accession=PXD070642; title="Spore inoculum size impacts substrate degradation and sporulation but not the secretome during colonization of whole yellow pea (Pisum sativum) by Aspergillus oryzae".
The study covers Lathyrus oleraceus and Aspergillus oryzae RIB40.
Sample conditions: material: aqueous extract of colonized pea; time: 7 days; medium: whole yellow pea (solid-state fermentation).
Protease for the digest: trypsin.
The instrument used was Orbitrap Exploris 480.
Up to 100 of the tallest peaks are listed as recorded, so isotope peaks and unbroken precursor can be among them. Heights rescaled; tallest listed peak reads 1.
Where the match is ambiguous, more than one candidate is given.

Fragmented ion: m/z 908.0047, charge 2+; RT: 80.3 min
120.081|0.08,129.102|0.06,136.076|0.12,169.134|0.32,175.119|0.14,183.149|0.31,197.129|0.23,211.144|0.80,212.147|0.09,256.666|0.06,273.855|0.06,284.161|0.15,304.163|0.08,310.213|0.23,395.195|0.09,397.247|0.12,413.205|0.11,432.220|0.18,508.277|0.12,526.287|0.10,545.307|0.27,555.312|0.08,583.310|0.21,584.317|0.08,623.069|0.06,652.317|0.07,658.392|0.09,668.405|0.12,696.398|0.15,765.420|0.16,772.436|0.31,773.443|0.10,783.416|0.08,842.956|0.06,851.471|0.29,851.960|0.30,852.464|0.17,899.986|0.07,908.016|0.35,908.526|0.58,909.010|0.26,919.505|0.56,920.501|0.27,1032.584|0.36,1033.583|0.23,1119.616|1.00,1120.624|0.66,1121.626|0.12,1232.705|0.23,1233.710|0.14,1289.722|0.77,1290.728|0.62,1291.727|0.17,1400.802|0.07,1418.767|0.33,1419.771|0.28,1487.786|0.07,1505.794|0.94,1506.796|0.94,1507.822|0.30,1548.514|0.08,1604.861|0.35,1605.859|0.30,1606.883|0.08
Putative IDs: {"LPVSEGLSLFNILQER": "99%"}
Monoisotopic mass: 1813.9938 Da
Bonds covered: 15 of 15
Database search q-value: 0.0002
Source protein: Dipeptidyl-peptidase 5 (AO090011000795-A, Q9Y8E3)
Location: 649-664
Species: Aspergillus oryzae
Fragment assignments: 1119.616 y9 | 1506.796 y13 isotope | 1505.794 y13 | 211.144 b2 | 1289.722 y11 | 1120.624 y9 isotope | 1290.728 y11 isotope | 919.505 y7 | 1032.584 y8 | 1604.861 y14 | 1418.767 y12 | 169.134 internal-PV-CO | 183.149 a2 | 772.436 y6 | 1605.859 y14 isotope | 851.471 y15++ | 1419.771 y12 isotope | 545.307 y4 | 920.501 y7 isotope | 197.129 internal-PV | 1232.705 y10 | 1033.583 y8 isotope | 310.213 b3 | 583.310 b6 | 432.220 y3 | 1291.727 y11 2nd isotope | 765.420 b8-H2O | 284.161 internal-PVS | 696.398 b7 | 1233.710 y10 isotope | 175.119 y1 | 508.277 b5-H2O | 397.247 b4 | 1121.626 y9 2nd isotope | 413.205 internal-PVSE | 773.443 y6 isotope | 526.287 b5 | 658.392 y5 | 212.147 b2 isotope | 783.416 b8 | 584.317 b6 isotope | 304.163 y2 | 555.312 a6 | 120.081 immonium F | 1487.786 y13-H2O | 842.956 y15-NH3++